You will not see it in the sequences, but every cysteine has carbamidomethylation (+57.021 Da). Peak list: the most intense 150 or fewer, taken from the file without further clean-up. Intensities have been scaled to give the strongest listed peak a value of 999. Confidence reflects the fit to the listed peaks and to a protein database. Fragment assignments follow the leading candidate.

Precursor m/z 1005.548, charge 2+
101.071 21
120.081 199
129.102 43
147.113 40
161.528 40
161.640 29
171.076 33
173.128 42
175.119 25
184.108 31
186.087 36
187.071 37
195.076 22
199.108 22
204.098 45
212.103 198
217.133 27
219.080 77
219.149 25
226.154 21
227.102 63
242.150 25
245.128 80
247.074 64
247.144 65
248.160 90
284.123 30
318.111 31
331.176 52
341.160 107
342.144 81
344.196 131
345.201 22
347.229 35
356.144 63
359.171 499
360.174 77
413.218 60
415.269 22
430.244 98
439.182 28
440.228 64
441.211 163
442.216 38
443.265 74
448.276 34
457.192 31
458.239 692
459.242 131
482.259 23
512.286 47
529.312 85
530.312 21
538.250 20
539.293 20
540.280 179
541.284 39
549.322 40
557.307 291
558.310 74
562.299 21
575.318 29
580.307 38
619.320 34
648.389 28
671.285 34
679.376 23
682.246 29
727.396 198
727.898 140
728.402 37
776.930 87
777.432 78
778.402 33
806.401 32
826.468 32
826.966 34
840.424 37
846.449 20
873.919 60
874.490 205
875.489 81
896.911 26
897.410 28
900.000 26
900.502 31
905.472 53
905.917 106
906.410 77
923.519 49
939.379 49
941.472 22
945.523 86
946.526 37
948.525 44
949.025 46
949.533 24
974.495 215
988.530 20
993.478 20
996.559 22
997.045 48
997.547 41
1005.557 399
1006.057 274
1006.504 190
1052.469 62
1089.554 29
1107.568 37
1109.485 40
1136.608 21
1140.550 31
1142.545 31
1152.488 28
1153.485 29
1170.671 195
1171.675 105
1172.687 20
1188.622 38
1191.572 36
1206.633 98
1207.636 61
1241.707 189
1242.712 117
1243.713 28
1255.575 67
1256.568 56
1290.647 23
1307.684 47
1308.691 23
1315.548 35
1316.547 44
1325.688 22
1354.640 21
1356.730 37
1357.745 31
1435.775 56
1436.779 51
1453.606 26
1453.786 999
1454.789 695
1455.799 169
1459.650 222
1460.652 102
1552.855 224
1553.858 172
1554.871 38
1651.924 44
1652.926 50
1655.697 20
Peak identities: 147.113 [y1], 248.160 [y2], 347.229 [y3], 448.276 [y4], 549.322 [y5], 648.389 [y6], 874.490 [y8], 945.523 [y9], 1170.671 [y11], 1241.707 [y12], 1356.730 [y13], 1453.786 [y14], 727.396 [y14^2+], 1552.855 [y15], 776.930 [y15^2+], 1651.924 [y16], 826.468 [y16^2+], 900.000 [y17^2+], 948.525 [y18^2+], 212.103 [b2], 359.171 [b3], 458.239 [b4], 557.307 [b5], 840.424 [b8], 1136.608 [b11], 129.102 [y1-H2O], 1435.775 [y14-H2O], 195.076 [b2-NH3], 341.160 [b3-H2O], 342.144 [b3-NH3], 440.228 [b4-H2O], 441.211 [b4-NH3], 539.293 [b5-H2O], 540.280 [b5-NH3], 184.108 [a2], 331.176 [a3], 430.244 [a4], 529.312 [a5], 187.071 [int. DA], 199.108 [int. PE-CO], 217.133 [int. PF-CO], 219.149 [int. FV-CO], 226.154 [int. PK], 227.102 [int. PE], 245.128 [int. PF], 247.144 [int. FV], 284.123 [int. PDA], 344.196 [int. PFV], 443.265 [int. PFVV], 580.307 [int. PDAPKA], 120.081 [imm. F], 345.201 [int. PFV iso1], 360.174 [b3 iso1], 442.216 [b4-NH3 iso1], 459.242 [b4 iso1], 530.312 [a5 iso1], 541.284 [b5-NH3 iso1], 558.310 [b5 iso1], 727.898 [y14^2+ iso1], 728.402 [y14^2+ iso2], 777.432 [y15^2+ iso1], 826.966 [y16^2+ iso1], 875.489 [y8 iso1], 900.502 [y17^2+ iso1], 946.526 [y9 iso1], 949.025 [y18^2+ iso1], 949.533 [y18^2+ iso2], 1171.675 [y11 iso1], 1172.687 [y11 iso2], 1242.712 [y12 iso1], 1243.713 [y12 iso2], 1357.745 [y13 iso1], 1436.779 [y14-H2O iso1], 1454.789 [y14 iso1], 1455.799 [y14 iso2], 1553.858 [y15 iso1], 1554.871 [y15 iso2], 1652.926 [y16 iso1]
Possible sequences:
* NPFVVPDAPKAPEVTTVTK	confident
PTMs: none
Formula: C92H148N22O28
Calculated monoisotopic mass: 2009.0833 Da
Matched intensity: 68%
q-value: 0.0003
Protein's organism: Homo sapiens
Precursor neutral mass: 2009.081 Da
Order taken from the database: P9-K10, P12-E13

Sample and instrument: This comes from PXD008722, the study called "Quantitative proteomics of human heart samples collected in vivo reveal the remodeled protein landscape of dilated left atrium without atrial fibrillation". organism=Homo sapiens. Recorded for this sample: material: right atrium biopsy; clinical group: mitral valve regurgitation; fraction: 8. The protease used was trypsin. The instrument in this experiment was Q Exactive; ions were fragmented by HCD.